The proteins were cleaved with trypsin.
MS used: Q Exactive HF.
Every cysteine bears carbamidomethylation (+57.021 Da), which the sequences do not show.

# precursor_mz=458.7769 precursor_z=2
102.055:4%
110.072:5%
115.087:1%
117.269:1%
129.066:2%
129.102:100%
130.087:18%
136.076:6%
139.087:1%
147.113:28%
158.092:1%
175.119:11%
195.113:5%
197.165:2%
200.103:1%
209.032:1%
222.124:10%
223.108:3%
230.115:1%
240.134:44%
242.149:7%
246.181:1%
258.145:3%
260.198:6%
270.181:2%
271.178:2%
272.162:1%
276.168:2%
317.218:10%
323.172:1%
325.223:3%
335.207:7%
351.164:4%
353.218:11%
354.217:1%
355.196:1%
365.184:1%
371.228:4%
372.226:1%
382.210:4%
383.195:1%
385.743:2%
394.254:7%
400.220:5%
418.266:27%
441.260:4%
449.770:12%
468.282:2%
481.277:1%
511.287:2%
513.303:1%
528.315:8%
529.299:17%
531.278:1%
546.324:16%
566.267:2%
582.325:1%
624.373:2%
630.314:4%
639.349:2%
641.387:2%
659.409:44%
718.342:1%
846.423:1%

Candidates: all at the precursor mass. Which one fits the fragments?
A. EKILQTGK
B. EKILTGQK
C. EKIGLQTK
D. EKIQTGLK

D, sequence EKIQTGLK. Matched b and y ions per candidate: 6 for A, 6 for B, 6 for C and 9 for D.

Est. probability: 99%
Annotation: {"147.11": "y(1)", "260.20": "y(2)", "317.22": "y(3)", "418.27": "y(4)", "546.32": "y(5)", "659.41": "y(6)", "394.25": "y(7)(2+)", "258.15": "b(2)", "371.23": "b(3)", "129.10": "y(1)-18", "130.09": "y(1)-17", "528.32": "y(5)-18", "529.30": "y(5)-17", "385.74": "y(7)-17(2+)", "240.13": "b(2)-18", "353.22": "b(3)-18", "481.28": "b(4)-18", "582.33": "b(5)-18", "639.35": "b(6)-18", "102.06": "a(1)", "449.77": "p-18(2+)", "230.12": "int QT", "242.15": "int IQ", "272.16": "int TGL", "400.22": "int IQTG"}